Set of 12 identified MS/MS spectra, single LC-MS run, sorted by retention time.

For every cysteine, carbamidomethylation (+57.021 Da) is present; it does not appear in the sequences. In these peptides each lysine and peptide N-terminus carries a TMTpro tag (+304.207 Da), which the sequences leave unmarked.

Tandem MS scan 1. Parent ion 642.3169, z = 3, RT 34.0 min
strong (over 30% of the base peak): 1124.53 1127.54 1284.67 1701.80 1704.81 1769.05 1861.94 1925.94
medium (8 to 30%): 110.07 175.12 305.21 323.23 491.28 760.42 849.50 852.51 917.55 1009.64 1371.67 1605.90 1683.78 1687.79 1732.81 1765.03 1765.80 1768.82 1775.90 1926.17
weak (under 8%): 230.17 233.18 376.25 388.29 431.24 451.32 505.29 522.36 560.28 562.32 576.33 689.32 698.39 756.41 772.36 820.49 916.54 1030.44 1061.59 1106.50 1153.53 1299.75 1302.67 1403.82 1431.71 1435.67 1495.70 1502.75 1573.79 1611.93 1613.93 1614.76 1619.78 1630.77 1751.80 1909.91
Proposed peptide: ADALREEM(+15.99)EEAANR
Estimated confidence: 0.90
What each peak is:
ion	m/z
y1+	175.12
cleaved tag	305.21
b1+	376.25
y4+	431.24
b2+	491.28
y5+	560.28
b3+	562.32
y6+	689.32
y7-CH4SO+	772.36
y9-CH4SO+	1030.44
b13-H2O+	1732.81

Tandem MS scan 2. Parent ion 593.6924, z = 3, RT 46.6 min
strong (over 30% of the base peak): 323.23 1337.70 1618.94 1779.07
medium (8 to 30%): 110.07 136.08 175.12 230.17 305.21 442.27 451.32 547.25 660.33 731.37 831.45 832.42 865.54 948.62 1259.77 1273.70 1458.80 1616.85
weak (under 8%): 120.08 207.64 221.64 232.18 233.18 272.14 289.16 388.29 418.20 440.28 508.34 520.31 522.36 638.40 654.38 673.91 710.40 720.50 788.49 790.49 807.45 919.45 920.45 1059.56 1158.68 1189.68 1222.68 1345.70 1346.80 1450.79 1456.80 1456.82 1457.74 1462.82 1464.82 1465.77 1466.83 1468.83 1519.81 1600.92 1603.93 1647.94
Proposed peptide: QSPVDVELKR
Estimated confidence: 0.90
What each peak is:
ion	m/z
y1+	175.12
cleaved tag	305.21
b2+	520.31
y9++	673.91
y3+	720.50
b5+	831.45
y5+	948.62
b7+	1059.56
y8+	1259.77
y9+	1346.80
parent+	1779.07

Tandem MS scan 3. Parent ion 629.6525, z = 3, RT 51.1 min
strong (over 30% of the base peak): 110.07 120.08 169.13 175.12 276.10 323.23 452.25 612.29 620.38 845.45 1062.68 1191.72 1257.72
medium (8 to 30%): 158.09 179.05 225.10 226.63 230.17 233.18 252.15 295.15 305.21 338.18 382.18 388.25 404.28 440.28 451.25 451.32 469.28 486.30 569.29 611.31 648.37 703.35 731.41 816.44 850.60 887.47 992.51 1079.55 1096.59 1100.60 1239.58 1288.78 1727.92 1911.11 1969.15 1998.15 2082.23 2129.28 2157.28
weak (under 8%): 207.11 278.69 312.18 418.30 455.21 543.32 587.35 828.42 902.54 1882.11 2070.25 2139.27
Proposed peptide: M(+15.99)PVCSFNGSTPITR
Estimated confidence: 0.99
What each peak is:
ion	m/z
immonium F	120.08
y1-NH3+	158.09
y1+	175.12
cleaved tag	305.21
b1+	452.25
y4-NH3+	469.28
y4+	486.30
y5+	587.35
a3+	620.38
b3+	648.37
y7+	731.41
y8-NH3+	828.42
y8+	845.45
y9+	992.51
y10+	1079.55
y11+	1239.58

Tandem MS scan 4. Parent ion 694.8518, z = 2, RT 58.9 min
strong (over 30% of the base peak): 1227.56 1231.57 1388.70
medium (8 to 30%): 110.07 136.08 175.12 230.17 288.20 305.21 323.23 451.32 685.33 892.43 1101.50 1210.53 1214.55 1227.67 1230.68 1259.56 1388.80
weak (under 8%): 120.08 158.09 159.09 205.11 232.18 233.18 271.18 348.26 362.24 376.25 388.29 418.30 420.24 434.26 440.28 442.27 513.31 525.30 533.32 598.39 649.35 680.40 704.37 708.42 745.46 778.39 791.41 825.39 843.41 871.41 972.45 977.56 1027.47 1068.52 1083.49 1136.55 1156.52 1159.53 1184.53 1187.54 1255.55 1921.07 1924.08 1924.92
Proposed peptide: GYCWTELR
Estimated confidence: 0.99
What each peak is:
ion	m/z
immonium Y	136.08
y1-NH3+	158.09
immonium W	159.09
y1+	175.12
y2-NH3+	271.18
y2+	288.20
cleaved tag	305.21
b1+	362.24
b2+	525.30
b3+	685.33
y5+	704.37
a4+	843.41
b4+	871.41
b5+	972.45
y7+	1027.47
b6-H2O+	1083.49
b6+	1101.50
parent+	1388.70

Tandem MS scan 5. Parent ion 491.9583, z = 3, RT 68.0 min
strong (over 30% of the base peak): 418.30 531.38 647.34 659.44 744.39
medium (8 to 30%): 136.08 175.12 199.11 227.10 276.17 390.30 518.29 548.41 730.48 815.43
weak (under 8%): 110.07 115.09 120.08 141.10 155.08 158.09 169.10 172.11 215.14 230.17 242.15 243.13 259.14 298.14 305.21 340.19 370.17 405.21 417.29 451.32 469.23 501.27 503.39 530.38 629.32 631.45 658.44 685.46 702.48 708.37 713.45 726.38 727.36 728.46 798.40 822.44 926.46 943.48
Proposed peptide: LLQAPELETR
Estimated confidence: 0.99
What each peak is:
ion	m/z
int. AP-CO	141.10
y1-NH3+	158.09
int. AP	169.10
y1+	175.12
int. PE-CO	199.11
int. EL-CO	215.14
int. PE	227.10
int. LQ	242.15
int. EL	243.13
y2-NH3+	259.14
y2+	276.17
int. APE	298.14
cleaved tag	305.21
int. PEL	340.19
a1+	390.30
y3+	405.21
b1+	418.30
int. PELE	469.23
y4-NH3+	501.27
a2+	503.39
y4+	518.29
b2+	531.38
y5-H2O+	629.32
a3+	631.45
y5+	647.34
b3+	659.44
a4+	702.48
b4-NH3+	713.45
y6-H2O+	726.38
y6-NH3+	727.36
b4+	730.48
y6+	744.39
y7-NH3+	798.40
y7+	815.43
y8-NH3+	926.46
y8+	943.48

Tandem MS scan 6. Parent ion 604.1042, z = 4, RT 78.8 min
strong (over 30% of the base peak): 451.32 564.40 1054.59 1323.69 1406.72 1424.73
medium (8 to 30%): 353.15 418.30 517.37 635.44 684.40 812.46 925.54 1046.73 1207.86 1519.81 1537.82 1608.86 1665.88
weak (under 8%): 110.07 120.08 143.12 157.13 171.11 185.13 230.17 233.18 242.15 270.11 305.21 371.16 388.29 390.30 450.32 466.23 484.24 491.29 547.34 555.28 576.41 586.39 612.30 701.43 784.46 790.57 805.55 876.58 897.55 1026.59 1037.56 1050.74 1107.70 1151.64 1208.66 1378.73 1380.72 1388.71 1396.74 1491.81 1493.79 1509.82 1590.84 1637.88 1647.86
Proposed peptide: LEHQLEPGDTLAGLALK
Estimated confidence: 0.99
What each peak is:
ion	m/z
immonium H	110.07
int. GL-CO	143.12
int. LA-CO	157.13
int. GL	171.11
int. LA	185.13
int. QL	242.15
int. PGD	270.11
cleaved tag	305.21
int. PGDT	371.16
a1+	390.30
b1+	418.30
y1+	451.32
int. PGDTL	484.24
b2+	547.34
int. PGDTLA	555.28
y2+	564.40
y3+	635.44
b3+	684.40
a4+	784.46
y5+	805.55
b4+	812.46
y6+	876.58
a5+	897.55
b5+	925.54
a6+	1026.59
b6-NH3+	1037.56
b6+	1054.59
b7+	1151.64
b8+	1208.66
b9+	1323.69
a10+	1396.74
b10-H2O+	1406.72
b10+	1424.73
a11+	1509.82
b11-H2O+	1519.81
b11+	1537.82
b12-H2O+	1590.84
b12+	1608.86
a13+	1637.88
b13-H2O+	1647.86
b13+	1665.88

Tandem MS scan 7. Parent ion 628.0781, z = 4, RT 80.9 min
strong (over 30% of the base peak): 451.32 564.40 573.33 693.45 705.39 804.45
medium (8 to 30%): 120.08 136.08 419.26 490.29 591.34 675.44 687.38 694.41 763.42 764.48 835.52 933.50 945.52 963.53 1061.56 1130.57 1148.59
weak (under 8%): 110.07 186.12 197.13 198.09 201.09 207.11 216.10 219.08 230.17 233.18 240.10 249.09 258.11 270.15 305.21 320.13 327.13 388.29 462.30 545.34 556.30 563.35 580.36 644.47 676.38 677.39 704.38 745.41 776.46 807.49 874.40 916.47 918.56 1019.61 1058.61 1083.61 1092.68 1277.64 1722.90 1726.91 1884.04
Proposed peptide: NATNVEQSFMTM(+15.99)AAEIK
Estimated confidence: 0.90
Not ruled out: NATNVEQSFM(+15.99)TMAAEIK (0.10)
The site of the modification is ambiguous.
What each peak is (first sequence):
ion	m/z
immonium F	120.08
int. TN-H2O	198.09
int. AE	201.09
int. TN	216.10
int. M(+15.99)A	219.08
int. EQ-H2O	240.10
int. TM(+15.99)	249.09
int. EQ	258.11
cleaved tag	305.21
int. TM(+15.99)A	320.13
b1+	419.26
y1+	451.32
a2+	462.30
b2+	490.29
a3+	563.35
y2+	564.40
b3-H2O+	573.33
b3+	591.34
y3-H2O+	675.44
a4+	677.39
b4-H2O+	687.38
y3+	693.45
b4+	705.39
y4+	764.48
a5+	776.46
b5+	804.45
y5+	835.52
b6-NH3+	916.47
y6-CH4SO+	918.56
b6+	933.50
y7-CH4SO+	1019.61
b7+	1061.56
y7+	1083.61
b8-H2O+	1130.57
b8+	1148.59
b9-H2O+	1277.64

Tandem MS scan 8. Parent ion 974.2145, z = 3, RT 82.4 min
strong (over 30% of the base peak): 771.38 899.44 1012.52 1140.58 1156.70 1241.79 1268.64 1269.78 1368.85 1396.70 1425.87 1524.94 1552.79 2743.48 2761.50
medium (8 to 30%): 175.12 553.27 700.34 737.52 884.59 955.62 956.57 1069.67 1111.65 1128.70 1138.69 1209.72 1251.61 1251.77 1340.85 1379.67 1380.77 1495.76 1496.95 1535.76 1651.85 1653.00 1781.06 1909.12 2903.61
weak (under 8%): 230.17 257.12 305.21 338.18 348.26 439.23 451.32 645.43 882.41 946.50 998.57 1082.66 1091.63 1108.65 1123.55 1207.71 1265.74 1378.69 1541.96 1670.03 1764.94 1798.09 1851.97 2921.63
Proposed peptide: KFANSLVGVQQQLQAFNTYR
Estimated confidence: 0.99
What each peak is:
ion	m/z
y1+	175.12
int. QQ	257.12
cleaved tag	305.21
y2+	338.18
y3+	439.23
y4+	553.27
y5+	700.34
b1+	737.52
y6+	771.38
y7-NH3+	882.41
b2+	884.59
y7+	899.44
b3+	955.62
y8+	1012.52
b4+	1069.67
y9-NH3+	1123.55
a5+	1128.70
b5-H2O+	1138.69
y9+	1140.58
b5+	1156.70
a6+	1241.79
y10-NH3+	1251.61
b6-H2O+	1251.77
y10+	1268.64
b6+	1269.78
a7+	1340.85
b7+	1368.85
y11-H2O+	1378.69
y11-NH3+	1379.67
y11+	1396.70
b8+	1425.87
y12+	1495.76
a9+	1496.95
b9+	1524.94
y13-NH3+	1535.76
y13+	1552.79
y14+	1651.85
b10+	1653.00
y15+	1764.94
b11+	1781.06
y16+	1851.97
b12+	1909.12

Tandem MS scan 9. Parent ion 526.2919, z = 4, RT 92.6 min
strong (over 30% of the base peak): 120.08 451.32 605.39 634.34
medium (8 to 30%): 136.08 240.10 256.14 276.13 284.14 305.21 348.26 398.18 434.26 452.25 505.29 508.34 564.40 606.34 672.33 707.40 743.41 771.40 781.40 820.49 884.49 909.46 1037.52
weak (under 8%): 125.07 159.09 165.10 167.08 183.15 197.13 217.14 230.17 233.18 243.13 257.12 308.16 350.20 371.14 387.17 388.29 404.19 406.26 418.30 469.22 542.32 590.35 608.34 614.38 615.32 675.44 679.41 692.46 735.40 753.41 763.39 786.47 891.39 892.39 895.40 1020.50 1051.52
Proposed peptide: EAEFQQMLEQLK
Estimated confidence: 0.99
What each peak is:
ion	m/z
immonium F	120.08
int. LE	243.13
int. QQ	257.12
int. FQ	276.13
cleaved tag	305.21
int. FQQ	404.19
a1+	406.26
b1+	434.26
y1+	451.32
b2+	505.29
y2+	564.40
a3+	606.34
b3+	634.34
y3-NH3+	675.44
y3+	692.46
a4+	753.41
b4-H2O+	763.39
b4+	781.40
b5+	909.46
b6-NH3+	1020.50
b6+	1037.52

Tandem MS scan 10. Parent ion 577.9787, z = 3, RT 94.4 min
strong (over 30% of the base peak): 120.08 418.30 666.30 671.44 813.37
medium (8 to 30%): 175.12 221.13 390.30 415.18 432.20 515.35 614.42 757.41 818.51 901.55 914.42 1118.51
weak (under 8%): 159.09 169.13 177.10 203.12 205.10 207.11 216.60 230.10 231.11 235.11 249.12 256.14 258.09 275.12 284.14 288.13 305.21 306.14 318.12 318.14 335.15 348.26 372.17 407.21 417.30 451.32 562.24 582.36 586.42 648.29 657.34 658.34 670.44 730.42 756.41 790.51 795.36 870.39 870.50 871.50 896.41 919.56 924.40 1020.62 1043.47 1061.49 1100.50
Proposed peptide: LPVGFTFSFPCR
Estimated confidence: 0.99
What each peak is:
ion	m/z
immonium F	120.08
y1+	175.12
int. GF-CO	177.10
int. GF	205.10
int. FS-CO	207.11
y3++	216.60
int. FT-CO	221.13
int. PC-CO	230.10
int. FT-H2O	231.11
int. FS	235.11
int. FT	249.12
int. PC	258.09
int. GFT-H2O	288.13
cleaved tag	305.21
int. GFT	306.14
y2-NH3+	318.12
y2+	335.15
a1+	390.30
y3-NH3+	415.18
b1+	418.30
y3+	432.20
b2+	515.35
y4-NH3+	562.24
a3+	586.42
b3+	614.42
y5-H2O+	648.29
y5+	666.30
b4+	671.44
a5+	790.51
y6-H2O+	795.36
y6+	813.37
b5+	818.51
y7-H2O+	896.41
b6-H2O+	901.55
y7+	914.42
b6+	919.56
y8-H2O+	1043.47
y8+	1061.49
y9-H2O+	1100.50
y9+	1118.51

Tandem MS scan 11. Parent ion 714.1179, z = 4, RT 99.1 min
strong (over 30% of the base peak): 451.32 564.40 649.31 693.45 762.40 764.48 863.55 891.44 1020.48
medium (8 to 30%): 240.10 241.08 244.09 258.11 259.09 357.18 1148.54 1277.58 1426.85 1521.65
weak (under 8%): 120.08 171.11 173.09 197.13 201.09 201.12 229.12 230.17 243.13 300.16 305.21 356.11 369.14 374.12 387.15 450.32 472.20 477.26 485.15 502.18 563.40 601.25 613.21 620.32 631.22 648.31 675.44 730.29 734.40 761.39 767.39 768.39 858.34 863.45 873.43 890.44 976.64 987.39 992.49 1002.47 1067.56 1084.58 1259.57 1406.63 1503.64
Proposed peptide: GDGDLEEQEEDIDQIVAEIK
Estimated confidence: 0.99
What each peak is:
ion	m/z
int. VA	171.11
int. AE-CO	173.09
int. AE	201.09
int. DL-CO	201.12
int. DL	229.12
int. EQ-H2O	240.10
int. EE-H2O	241.08
int. LE	243.13
int. DQ	244.09
int. EQ	258.11
int. EE	259.09
int. VAE	300.16
cleaved tag	305.21
int. EED-H2O	356.11
int. IDQ	357.18
int. EEQ-H2O	369.14
int. EED	374.12
int. EEQ	387.15
y1+	451.32
int. DIDQ	472.20
b2+	477.26
int. QEED	502.18
y2+	564.40
b4+	649.31
y3-H2O+	675.44
y3+	693.45
a5+	734.40
b5+	762.40
y4+	764.48
a6+	863.45
y5+	863.55
b6-H2O+	873.43
b6+	891.44
y6+	976.64
a7+	992.49
b7-H2O+	1002.47
b7+	1020.48
b8+	1148.54
b9-H2O+	1259.57
b9+	1277.58
b10+	1406.63
b11-H2O+	1503.64
b11+	1521.65

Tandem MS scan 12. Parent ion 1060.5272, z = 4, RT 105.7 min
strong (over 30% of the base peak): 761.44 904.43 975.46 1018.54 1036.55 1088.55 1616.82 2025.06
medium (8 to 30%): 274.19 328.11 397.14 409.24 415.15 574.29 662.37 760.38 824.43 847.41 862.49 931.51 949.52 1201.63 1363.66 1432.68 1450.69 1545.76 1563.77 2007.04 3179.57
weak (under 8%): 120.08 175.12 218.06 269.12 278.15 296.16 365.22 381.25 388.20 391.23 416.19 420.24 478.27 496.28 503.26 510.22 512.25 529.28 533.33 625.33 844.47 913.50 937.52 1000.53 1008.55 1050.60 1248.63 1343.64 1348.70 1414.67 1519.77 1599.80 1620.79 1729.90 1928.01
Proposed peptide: DIEVTSSPDDSIGCLSFSPPTLPGNFLIAGSWANDVR
Estimated confidence: 0.99
What each peak is:
ion	m/z
immonium F	120.08
y1+	175.12
int. GC	218.06
int. PGN	269.12
y2+	274.19
int. PPT-H2O	278.15
int. PPT	296.16
int. PDD	328.11
int. PPTL	409.24
int. SPDD	415.15
int. PGNF	416.19
b1+	420.24
y4+	503.26
int. PGNFL	529.28
b2+	533.33
y5+	574.29
b3+	662.37
y6+	760.38
b4+	761.44
b5-H2O+	844.47
y7+	847.41
b5+	862.49
y8+	904.43
b6-H2O+	931.51
b6+	949.52
y9+	975.46
a7+	1008.55
b7-H2O+	1018.54
b7+	1036.55
y10+	1088.55
y11+	1201.63
b9+	1248.63
y12+	1348.70
b10+	1363.66
b11-H2O+	1432.68
b11+	1450.69
y14+	1519.77
b12-H2O+	1545.76
b12+	1563.77
y15-NH3+	1599.80
y15+	1616.82
b13+	1620.79
y16+	1729.90
y18+	1928.01
y19-H2O+	2007.04
y19+	2025.06

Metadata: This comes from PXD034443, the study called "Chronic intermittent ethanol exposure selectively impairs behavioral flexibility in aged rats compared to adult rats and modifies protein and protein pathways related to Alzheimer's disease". The sample derives from Rattus norvegicus. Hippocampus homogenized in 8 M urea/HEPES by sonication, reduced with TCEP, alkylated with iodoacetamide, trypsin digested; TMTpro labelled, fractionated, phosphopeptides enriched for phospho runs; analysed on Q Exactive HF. The sample: material: hippocampus; time: aged (70 weeks old at start); tmt mix: ethanol gavage and water gavage rats; fraction: 3. Digestion: trypsin. The instrument in this experiment was Q Exactive HF.